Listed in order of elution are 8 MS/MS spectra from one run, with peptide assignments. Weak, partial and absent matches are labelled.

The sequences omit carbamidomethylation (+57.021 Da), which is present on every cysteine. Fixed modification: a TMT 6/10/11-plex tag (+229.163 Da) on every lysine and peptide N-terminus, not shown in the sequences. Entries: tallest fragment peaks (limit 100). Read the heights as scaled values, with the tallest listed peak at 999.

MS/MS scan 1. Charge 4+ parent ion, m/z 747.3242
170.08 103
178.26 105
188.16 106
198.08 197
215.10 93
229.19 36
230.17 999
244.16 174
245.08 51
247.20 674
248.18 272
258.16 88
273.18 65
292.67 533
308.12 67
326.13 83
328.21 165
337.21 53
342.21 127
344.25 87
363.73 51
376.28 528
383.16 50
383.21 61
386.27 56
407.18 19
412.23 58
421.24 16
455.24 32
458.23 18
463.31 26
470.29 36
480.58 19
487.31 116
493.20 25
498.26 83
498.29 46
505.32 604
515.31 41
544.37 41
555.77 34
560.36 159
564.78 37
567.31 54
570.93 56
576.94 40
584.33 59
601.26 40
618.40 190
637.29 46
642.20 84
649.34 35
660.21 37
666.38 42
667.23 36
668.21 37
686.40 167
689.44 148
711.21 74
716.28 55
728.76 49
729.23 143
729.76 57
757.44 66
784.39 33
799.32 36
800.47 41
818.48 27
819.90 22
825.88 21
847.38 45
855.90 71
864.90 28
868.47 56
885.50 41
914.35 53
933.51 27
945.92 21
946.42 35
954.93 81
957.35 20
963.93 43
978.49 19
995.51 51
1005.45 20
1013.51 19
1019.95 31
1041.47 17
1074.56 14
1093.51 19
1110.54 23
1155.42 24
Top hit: RES[Phospho]VAS[Phospho]GDDRAEEDM[Oxidation]DEAIEK
Est. probability: 0.99
Fragment annotation:
| m/z | ion |
|---|---|
| 230.17 | tag ion |
| 258.16 | b2++ |
| 292.67 | b3-H3PO4++ |
| 342.21 | b4-H3PO4++ |
| 376.28 | y1 |
| 386.27 | b1 |
| 487.31 | y2-H2O |
| 498.29 | b2-NH3 |
| 505.32 | y2 |
| 515.31 | b2 |
| 584.33 | b3-H3PO4 |
| 618.40 | y3 |
| 689.44 | y4 |
| 800.47 | y5-H2O |
| 818.48 | y5 |
| 933.51 | y6 |

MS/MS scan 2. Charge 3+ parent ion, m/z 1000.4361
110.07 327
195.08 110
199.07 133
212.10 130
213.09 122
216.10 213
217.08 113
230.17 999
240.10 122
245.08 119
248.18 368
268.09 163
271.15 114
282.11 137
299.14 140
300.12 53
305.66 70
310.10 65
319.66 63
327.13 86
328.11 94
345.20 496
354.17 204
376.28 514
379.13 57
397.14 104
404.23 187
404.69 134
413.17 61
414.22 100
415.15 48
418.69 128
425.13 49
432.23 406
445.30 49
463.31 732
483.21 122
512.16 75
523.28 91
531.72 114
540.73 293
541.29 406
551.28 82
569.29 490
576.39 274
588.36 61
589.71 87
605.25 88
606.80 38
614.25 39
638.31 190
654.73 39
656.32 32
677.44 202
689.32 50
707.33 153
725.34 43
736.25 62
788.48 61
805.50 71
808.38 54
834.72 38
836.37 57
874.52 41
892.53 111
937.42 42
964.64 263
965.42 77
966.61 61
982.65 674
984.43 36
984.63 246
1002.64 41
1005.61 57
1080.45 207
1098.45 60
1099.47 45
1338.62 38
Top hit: DSHSS[Phospho]EEDEAS[Phospho]SQTDLSQTISK
Est. probability: 0.30
Alternative assignments: DSHSS[Phospho]EEDEASS[Phospho]QTDLSQTISK (prob. 0.25); DSHSS[Phospho]EEDEASSQT[Phospho]DLSQTISK (prob. 0.25); something else (prob. 0.20)
The doubt is over which residue is modified.
Fragment annotation, assuming the first:
| m/z | ion |
|---|---|
| 110.07 | H immonium |
| 199.07 | int. TD-H2O |
| 216.10 | int. SQ |
| 217.08 | int. TD |
| 230.17 | tag ion |
| 245.08 | int. ED |
| 319.66 | b4-H2O++ |
| 345.20 | b1 |
| 376.28 | y1 |
| 404.23 | a2 |
| 414.22 | b2-H2O |
| 432.23 | b2 |
| 445.30 | y2-H2O |
| 463.31 | y2 |
| 541.29 | a3 |
| 551.28 | b3-H2O |
| 569.29 | b3 |
| 576.39 | y3 |
| 589.71 | b8-H2O++ |
| 614.25 | b9-H3PO4++ |
| 638.31 | b4-H2O |
| 656.32 | b4 |
| 677.44 | y4 |
| 725.34 | b5-H3PO4 |
| 788.48 | y5-NH3 |
| 805.50 | y5 |
| 874.52 | y6-H2O |
| 892.53 | y6 |
| 1005.61 | y7 |
| 1098.45 | b8-H3PO4 |

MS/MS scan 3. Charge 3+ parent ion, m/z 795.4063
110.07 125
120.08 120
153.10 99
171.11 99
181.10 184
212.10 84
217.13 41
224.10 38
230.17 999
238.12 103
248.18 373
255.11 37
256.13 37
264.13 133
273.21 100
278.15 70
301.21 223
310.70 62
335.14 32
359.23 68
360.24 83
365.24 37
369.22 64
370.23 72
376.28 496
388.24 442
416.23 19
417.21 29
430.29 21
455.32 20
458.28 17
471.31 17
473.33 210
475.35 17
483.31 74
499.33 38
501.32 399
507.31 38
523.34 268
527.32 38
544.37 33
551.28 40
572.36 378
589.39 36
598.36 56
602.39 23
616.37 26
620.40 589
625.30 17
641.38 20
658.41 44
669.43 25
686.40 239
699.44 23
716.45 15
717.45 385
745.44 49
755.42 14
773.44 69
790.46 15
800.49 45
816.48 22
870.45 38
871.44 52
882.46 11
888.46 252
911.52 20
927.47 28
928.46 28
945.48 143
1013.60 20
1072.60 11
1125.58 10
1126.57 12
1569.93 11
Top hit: ASIANSDGPTAGSQT[Phospho]PPFK
Est. probability: 0.85
Alternative assignments: something else (prob. 0.15)
Fragment annotation:
| m/z | ion |
|---|---|
| 120.08 | F immonium |
| 230.17 | tag ion |
| 238.12 | int. GPT-H2O |
| 256.13 | int. GPT |
| 273.21 | a1 |
| 301.21 | b1 |
| 310.70 | y3++ |
| 359.23 | y4++ |
| 360.24 | a2 |
| 370.23 | b2-H2O |
| 376.28 | y1 |
| 388.24 | b2 |
| 473.33 | a3 |
| 483.31 | b3-H2O |
| 501.32 | b3 |
| 523.34 | y2 |
| 544.37 | a4 |
| 572.36 | b4 |
| 602.39 | y3-H2O |
| 620.40 | y3 |
| 658.41 | a5 |
| 686.40 | b5 |
| 699.44 | y4-H2O |
| 717.45 | y4 |
| 745.44 | a6 |
| 755.42 | b6-H2O |
| 773.44 | b6 |
| 800.49 | y5-H3PO4 |
| 870.45 | b7-H2O |
| 871.44 | b7-NH3 |
| 888.46 | b7 |
| 927.47 | b8-H2O |
| 928.46 | b8-NH3 |
| 945.48 | b8 |
| 1072.60 | y8-H3PO4 |
| 1125.58 | b10-H2O |

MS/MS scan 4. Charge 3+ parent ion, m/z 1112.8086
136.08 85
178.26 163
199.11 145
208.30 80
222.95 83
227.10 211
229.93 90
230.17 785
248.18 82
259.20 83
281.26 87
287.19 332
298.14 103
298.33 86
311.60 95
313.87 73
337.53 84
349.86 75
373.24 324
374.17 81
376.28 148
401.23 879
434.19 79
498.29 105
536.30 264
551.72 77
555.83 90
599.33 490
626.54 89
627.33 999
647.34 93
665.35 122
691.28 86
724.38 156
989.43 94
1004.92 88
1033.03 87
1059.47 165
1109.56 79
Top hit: GNPEPPVSGEM[Oxidation]DDNSLS[Phospho]PEACYECK
Est. probability: 0.45
Alternative assignments: GNPEPPVS[Phospho]GEM[Oxidation]DDNSLSPEACYECK (prob. 0.30); GNPEPPVSGEM[Oxidation]DDNS[Phospho]LSPEACYECK (prob. 0.10)
The doubt is over which residue is modified.
Fragment annotation, assuming the first:
| m/z | ion |
|---|---|
| 136.08 | Y immonium |
| 199.11 | int. PE-CO |
| 227.10 | int. PE |
| 230.17 | tag ion |
| 259.20 | a1 |
| 287.19 | b1 |
| 298.14 | int. PEA |
| 373.24 | a2 |
| 376.28 | y1 |
| 401.23 | b2 |
| 498.29 | b3 |
| 536.30 | y2 |
| 599.33 | a4 |
| 627.33 | b4 |
| 647.34 | y3-H2O |
| 665.35 | y3 |
| 724.38 | b5 |
| 1059.47 | y6 |

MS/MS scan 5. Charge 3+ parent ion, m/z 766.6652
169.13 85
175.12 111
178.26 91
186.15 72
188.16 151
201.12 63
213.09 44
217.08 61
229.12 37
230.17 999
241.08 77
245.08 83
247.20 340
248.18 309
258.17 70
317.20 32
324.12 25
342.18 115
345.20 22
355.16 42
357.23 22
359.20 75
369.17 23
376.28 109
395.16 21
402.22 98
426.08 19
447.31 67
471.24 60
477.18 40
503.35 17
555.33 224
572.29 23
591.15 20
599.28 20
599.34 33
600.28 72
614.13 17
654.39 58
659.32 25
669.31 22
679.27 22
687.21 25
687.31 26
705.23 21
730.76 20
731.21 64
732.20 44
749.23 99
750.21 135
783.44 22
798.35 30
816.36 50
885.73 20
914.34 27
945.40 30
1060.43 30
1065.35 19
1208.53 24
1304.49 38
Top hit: GDS[Phospho]ESEEDEDLEVPVPSR
Est. probability: 0.90
Alternative assignments: GDSES[Phospho]EEDEDLEVPVPSR (prob. 0.05)
The doubt is over which residue is modified.
Fragment annotation, assuming the first:
| m/z | ion |
|---|---|
| 175.12 | y1 |
| 230.17 | tag ion |
| 342.18 | y3-NH3 |
| 359.20 | y3 |
| 402.22 | b2 |
| 471.24 | b3-H3PO4 |
| 555.33 | y5 |
| 600.28 | b4-H3PO4 |
| 654.39 | y6 |
| 687.31 | b5-H3PO4 |
| 783.44 | y7 |
| 816.36 | b6-H3PO4 |
| 914.34 | b6 |
| 945.40 | b7-H3PO4 |
| 1060.43 | b8-H3PO4 |
| 1304.49 | b10-H3PO4 |

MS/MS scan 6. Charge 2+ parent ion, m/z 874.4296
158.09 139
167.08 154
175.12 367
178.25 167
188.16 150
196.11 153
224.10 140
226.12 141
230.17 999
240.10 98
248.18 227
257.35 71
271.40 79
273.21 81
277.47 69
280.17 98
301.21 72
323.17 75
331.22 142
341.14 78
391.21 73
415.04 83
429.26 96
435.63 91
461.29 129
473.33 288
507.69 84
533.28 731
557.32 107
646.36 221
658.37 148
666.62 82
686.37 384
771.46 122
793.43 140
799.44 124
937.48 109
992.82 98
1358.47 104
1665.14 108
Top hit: TSDIFGSPVTATS[Phospho]R
Est. probability: 0.50
Alternative assignments: TSDIFGSPVT[Phospho]ATSR (prob. 0.20); TSDIFGSPVTAT[Phospho]SR (prob. 0.10); TSDIFGS[Phospho]PVTATSR (prob. 0.05)
The doubt is over which residue is modified.
Fragment annotation, assuming the first:
| m/z | ion |
|---|---|
| 158.09 | y1-NH3 |
| 175.12 | y1 |
| 230.17 | tag ion |
| 331.22 | b1 |
| 533.28 | b3 |
| 646.36 | b4 |
| 793.43 | b5 |
| 937.48 | b7 |

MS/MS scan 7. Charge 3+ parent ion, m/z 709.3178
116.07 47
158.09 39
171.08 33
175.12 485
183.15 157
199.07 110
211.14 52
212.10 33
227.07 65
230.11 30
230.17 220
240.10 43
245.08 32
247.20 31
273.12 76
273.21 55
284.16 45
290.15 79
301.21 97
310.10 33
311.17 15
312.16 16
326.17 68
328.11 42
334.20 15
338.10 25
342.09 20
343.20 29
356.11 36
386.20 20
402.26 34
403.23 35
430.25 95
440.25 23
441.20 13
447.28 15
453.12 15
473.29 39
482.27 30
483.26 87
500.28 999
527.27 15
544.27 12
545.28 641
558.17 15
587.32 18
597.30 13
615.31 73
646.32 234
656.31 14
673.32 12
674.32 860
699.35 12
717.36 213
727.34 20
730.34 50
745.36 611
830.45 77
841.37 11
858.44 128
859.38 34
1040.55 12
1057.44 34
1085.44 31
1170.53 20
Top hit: AEDEALLS[Phospho]EEDDPIDR
Est. probability: 0.99
Fragment annotation:
| m/z | ion |
|---|---|
| 158.09 | y1-NH3 |
| 175.12 | y1 |
| 183.15 | int. PI-CO |
| 211.14 | int. PI |
| 227.07 | int. ED-H2O |
| 230.17 | tag ion |
| 245.08 | int. ED |
| 273.12 | y2-NH3 |
| 273.21 | a1 |
| 290.15 | y2 |
| 301.21 | b1 |
| 326.17 | int. DPI |
| 328.11 | int. DDP |
| 386.20 | y3-NH3 |
| 402.26 | a2 |
| 403.23 | y3 |
| 430.25 | b2 |
| 441.20 | int. DDPI |
| 482.27 | y4-H2O |
| 483.26 | y4-NH3 |
| 500.28 | y4 |
| 527.27 | b3-H2O |
| 545.28 | b3 |
| 597.30 | y5-H2O |
| 615.31 | y5 |
| 646.32 | a4 |
| 656.31 | b4-H2O |
| 674.32 | b4 |
| 717.36 | a5 |
| 727.34 | b5-H2O |
| 730.34 | y6 |
| 745.36 | b5 |
| 830.45 | a6 |
| 841.37 | y7-H2O |
| 858.44 | b6 |
| 859.38 | y7 |
| 1040.55 | b8-H3PO4 |
| 1057.44 | y9-H3PO4 |
| 1170.53 | y10-H3PO4 |

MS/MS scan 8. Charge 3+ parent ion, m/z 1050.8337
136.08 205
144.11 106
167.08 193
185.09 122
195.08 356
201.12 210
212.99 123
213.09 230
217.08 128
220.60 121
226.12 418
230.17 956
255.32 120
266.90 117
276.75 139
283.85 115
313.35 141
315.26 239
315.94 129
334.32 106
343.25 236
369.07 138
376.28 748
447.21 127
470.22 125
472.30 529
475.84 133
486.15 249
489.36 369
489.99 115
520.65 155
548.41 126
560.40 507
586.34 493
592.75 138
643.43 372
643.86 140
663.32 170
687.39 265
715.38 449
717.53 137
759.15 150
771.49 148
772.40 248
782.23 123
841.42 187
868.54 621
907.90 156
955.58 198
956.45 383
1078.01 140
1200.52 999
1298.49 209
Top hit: LENEGS[Phospho]DEDIETDVLYSPQM[Oxidation]ALK
Est. probability: 0.98
Fragment annotation:
| m/z | ion |
|---|---|
| 136.08 | Y immonium |
| 167.08 | int. SP-H2O |
| 185.09 | int. SP |
| 217.08 | int. TD |
| 226.12 | int. PQ |
| 230.17 | tag ion |
| 315.26 | a1 |
| 343.25 | b1 |
| 376.28 | y1 |
| 472.30 | b2 |
| 489.36 | y2 |
| 560.40 | y3 |
| 586.34 | b3 |
| 643.43 | y4-CH4SO |
| 687.39 | a4 |
| 715.38 | b4 |
| 771.49 | y5-CH4SO |
| 772.40 | b5 |
| 841.42 | b6-H3PO4 |
| 868.54 | y6-CH4SO |
| 955.58 | y7-CH4SO |
| 956.45 | b7-H3PO4 |
| 1200.52 | b9-H3PO4 |
| 1298.49 | b9 |

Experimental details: Sample organism: Homo sapiens. Experimental condition: strain: SGBS; material: preadipocyte cells; extract: TiO2-enriched phosphopeptides; multiplexed conditions: control and GPR146 knockdown, 3 replicates each. The proteins underwent trypsin digestion. Acquired on Orbitrap Fusion Lumos with HCD.